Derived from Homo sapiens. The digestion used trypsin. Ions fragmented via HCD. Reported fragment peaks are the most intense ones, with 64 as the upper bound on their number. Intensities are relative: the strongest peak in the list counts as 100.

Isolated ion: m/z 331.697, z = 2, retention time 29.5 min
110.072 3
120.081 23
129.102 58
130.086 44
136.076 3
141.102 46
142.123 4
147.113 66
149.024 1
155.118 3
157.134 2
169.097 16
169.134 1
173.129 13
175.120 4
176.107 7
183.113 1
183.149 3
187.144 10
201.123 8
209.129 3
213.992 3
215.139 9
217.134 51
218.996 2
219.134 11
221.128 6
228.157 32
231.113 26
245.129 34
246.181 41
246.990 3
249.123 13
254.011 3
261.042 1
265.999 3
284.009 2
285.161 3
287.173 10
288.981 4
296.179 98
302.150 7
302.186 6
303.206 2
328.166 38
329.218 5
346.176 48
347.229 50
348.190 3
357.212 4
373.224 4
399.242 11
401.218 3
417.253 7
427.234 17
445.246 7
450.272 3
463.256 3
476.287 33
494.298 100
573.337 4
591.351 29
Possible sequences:
1. APFTVK, probability 99%
Monoisotopic mass: 661.3799 Da | From protein: Intermembrane lipid transfer protein VPS13C (VPS13C, Q709C8) | Residues: 2422-2427 | Neutral mass: 661.379 Da
Ion assignments:
| m/z | ion |
|---|---|
| 120.081 | imm. F |
| 129.102 | y1-H2O |
| 130.086 | y1-NH3 |
| 141.102 | a2 |
| 147.113 | y1 |
| 169.097 | b2 |
| 173.129 | internal TV-CO |
| 183.113 | internal TV-H2O |
| 201.123 | internal TV |
| 217.134 | internal PF-CO |
| 221.128 | internal FT-CO |
| 231.113 | internal FT-H2O |
| 245.129 | internal PF |
| 246.181 | y2 |
| 249.123 | internal FT |
| 287.173 | y5-H2O 2+ |
| 296.179 | y5 2+ |
| 328.166 | internal PFT-H2O |
| 329.218 | y3-H2O |
| 346.176 | internal PFT |
| 347.229 | y3 |
| 348.190 | internal FTV |
| 445.246 | internal PFTV |
| 476.287 | y4-H2O |
| 494.298 | y4 |
| 573.337 | y5-H2O |
| 591.351 | y5 |